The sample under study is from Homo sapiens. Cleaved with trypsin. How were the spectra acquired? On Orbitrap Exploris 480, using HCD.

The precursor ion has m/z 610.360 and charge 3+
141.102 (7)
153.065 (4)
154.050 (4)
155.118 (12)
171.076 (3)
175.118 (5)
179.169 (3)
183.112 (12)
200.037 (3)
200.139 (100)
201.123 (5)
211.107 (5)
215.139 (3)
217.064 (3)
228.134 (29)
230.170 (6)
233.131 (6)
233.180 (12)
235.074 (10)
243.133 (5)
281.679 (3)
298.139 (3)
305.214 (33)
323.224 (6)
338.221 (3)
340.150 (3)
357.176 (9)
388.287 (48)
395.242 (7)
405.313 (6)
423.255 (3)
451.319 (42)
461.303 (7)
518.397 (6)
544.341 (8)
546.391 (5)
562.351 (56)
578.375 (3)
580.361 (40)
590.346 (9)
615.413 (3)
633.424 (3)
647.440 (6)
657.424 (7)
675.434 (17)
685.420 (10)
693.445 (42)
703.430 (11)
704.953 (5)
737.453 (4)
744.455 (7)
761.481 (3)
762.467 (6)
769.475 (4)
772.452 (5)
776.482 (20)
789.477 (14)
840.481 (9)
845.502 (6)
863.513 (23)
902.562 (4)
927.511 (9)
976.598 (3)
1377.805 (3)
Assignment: NIEK[TMTpro]ISM[Oxidation]LEK[TMTpro] (firm)
Molecular formula: C68[13C]14H143N15[15N]4O24S; Calculated monoisotopic mass: 1828.0625 Da; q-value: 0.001; Neutral mass: 1828.058 Da
Assignments: 451.319: y1, 580.361: y2, 693.445: y3, 840.481: y4, 927.511: y5, 228.134: b2, 357.176: b3, 789.477: b4, 395.242: b4++, 902.562: b5, 562.351: y2-H2O, 281.679: y2-H2O++, 675.434: y3-H2O, 338.221: y3-H2O++, 776.482: y4-CH4SO, 863.513: y5-CH4SO, 976.598: y6-CH4SO, 211.107: b2-NH3, 340.150: b3-NH3, 772.452: b4-NH3, 200.139: a2, 761.481: a4, 183.112: IS-H2O internal, 201.123: IS internal, 215.139: IE-CO internal, 217.064: SM[Oxidation]-H2O internal, 235.074: SM[Oxidation] internal, 243.133: IE internal, 518.397: K[TMTpro]I-CO internal, 546.391: K[TMTpro]I internal, 615.413: K[TMTpro]IS-H2O internal, 633.424: K[TMTpro]IS internal, 762.467: EK[TMTpro]IS internal, 305.214: cleaved tag